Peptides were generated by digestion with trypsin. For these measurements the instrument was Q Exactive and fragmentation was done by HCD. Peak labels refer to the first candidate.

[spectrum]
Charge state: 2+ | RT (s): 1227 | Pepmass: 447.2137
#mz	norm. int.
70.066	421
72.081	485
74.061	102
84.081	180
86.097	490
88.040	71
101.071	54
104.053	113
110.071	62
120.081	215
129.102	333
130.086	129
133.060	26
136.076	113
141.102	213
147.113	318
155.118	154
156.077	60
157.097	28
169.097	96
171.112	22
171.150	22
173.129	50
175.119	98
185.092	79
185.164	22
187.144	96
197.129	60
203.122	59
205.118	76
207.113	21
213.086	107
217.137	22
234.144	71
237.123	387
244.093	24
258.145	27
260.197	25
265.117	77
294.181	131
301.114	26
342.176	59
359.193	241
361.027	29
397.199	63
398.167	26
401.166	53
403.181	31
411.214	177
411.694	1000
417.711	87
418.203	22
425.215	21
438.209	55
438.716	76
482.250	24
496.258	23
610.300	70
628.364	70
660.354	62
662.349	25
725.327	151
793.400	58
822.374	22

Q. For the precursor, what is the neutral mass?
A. That works out to 892.413 Da: (m/z − 1.00728) × 2.

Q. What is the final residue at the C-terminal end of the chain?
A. Lysine, K.

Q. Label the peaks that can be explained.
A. 147.11 = y1 +K, 294.18 = y2 +F, 496.26 = y4 +AM, 610.30 = y5 +N, 725.33 = y6 +D, 822.37 = y7 +P, 411.69 = y7^2, 169.10 = b2 +AP, 398.17 = b4 +DN, 129.10 = y1-18, 130.09 = y1-17, 403.18 = y7-17^2, 141.10 = a2, 438.21 = precursor-18^2, 301.11 = DNA internal, 70.07 = Imm-P, 84.08 = Imm-K-17, 88.04 = Imm-D, 104.05 = Imm-M, 120.08 = Imm-F

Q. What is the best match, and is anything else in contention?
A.
  APDNAMFK (0.99)

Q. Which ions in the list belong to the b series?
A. b2 and b4.

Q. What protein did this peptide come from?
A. Peptidase M14 domain-containing protein (PSYICH_LOCUS12121, A0A9P0D5D6), residues 234 to 241.

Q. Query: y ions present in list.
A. y1, y2, y4, y5, y6 and y7.